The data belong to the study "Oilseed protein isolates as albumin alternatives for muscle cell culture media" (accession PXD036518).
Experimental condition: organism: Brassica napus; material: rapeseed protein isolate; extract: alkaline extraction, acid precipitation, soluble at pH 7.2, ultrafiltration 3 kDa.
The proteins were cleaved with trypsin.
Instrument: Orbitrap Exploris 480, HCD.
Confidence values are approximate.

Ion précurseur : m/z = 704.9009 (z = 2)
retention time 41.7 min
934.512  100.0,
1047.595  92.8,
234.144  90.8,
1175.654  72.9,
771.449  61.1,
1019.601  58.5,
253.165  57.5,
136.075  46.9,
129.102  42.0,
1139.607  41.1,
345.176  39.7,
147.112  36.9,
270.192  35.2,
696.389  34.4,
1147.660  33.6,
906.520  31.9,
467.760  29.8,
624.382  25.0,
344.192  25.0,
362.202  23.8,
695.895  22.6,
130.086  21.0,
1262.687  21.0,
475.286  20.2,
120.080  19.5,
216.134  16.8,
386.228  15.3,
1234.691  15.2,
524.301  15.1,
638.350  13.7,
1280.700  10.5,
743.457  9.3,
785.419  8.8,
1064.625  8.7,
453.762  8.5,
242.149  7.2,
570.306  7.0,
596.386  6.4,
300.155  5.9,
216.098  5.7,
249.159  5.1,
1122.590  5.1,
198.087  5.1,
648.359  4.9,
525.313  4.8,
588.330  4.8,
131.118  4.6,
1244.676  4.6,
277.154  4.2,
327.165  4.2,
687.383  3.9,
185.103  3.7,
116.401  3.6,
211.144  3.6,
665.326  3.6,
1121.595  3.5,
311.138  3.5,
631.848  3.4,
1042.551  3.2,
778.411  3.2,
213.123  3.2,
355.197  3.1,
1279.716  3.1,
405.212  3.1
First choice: LRPGTVFYLQSK - 99%
Chemical formula: C66H105N17O17
Calculated mass: 1407.7874 Da
Mass error: -0.1 ppm
Explained intensity: 95%
Observed mass: 1407.787 Da
Order not fixed by the main ion series: G4-T5
Peak assignments:
120.080 F immonium
129.102 y1-H2O
130.086 y1-NH3
136.075 Y immonium
147.112 y1
198.087 int QS-H2O
216.098 int QS
216.134 y2-H2O
234.144 y2
242.149 int LQ
249.159 int YL-CO
253.165 b2-NH3
270.192 b2
277.154 int YL
311.138 int FY
344.192 y3-H2O
345.176 y3-NH3
355.197 int PGTV
362.202 y3
386.228 b7^2
405.212 int YLQ
467.760 b8^2
475.286 y4
524.301 b9^2
525.313 b5
570.306 y10^2
588.330 b10^2
596.386 a6
624.382 b6
631.848 b11^2
638.350 y5
648.359 y11^2
665.326 int PGTVFY
695.895 p-H2O^2
696.389 p-NH3^2
743.457 a7
771.449 b7
785.419 y6
906.520 a8
934.512 b8
1019.601 a9
1042.551 y9
1047.595 b9
1121.595 y10-H2O
1122.590 y10-NH3
1139.607 y10
1147.660 a10
1175.654 b10
1234.691 a11
1244.676 b11-H2O
1262.687 b11